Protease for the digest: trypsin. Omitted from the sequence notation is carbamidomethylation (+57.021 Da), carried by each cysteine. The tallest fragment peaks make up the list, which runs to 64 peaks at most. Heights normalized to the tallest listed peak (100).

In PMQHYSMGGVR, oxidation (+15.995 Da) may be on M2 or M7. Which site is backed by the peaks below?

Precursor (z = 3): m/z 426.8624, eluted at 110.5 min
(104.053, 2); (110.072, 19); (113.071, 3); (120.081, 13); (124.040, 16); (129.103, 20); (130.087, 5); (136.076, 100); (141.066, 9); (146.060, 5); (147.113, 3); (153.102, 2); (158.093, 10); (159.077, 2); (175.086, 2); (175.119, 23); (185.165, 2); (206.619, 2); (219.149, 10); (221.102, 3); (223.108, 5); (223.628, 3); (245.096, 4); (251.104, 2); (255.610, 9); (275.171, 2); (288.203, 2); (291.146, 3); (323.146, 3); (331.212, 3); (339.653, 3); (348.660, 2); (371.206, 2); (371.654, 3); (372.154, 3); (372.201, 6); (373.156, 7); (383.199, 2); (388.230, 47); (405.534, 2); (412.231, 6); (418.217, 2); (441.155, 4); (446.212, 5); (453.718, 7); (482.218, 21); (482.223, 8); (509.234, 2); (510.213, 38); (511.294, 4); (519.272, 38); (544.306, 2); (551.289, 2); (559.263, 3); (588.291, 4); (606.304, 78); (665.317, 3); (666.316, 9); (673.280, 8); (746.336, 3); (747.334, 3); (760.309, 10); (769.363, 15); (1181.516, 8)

The site of modification is M2; the peptide is PM[Oxidation]QHYSMGGVR. Ion(s) b4 at 510.213, y5 at 519.272 and y6 at 606.304: match for M2, no match for M7.

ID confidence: high
What each peak is:
ion	m/z
y1	175.119
y3	331.212
y4	388.230
y5	519.272
y6	606.304
y7	769.363
y8++	453.718
y10	1181.516
b2	245.096
b3	373.156
b4	510.213
b4++	255.610
b5	673.280
b6	760.309
y1-NH3	158.093
y4-NH3	371.206
y6-H2O	588.291
y9-NH3++	509.234
b4-CH4SO	446.212
b6-H2O++	371.654
a4	482.218
internal YS-CO	223.108
internal YS	251.104
imm M	104.053
imm H	110.072
imm Y	136.076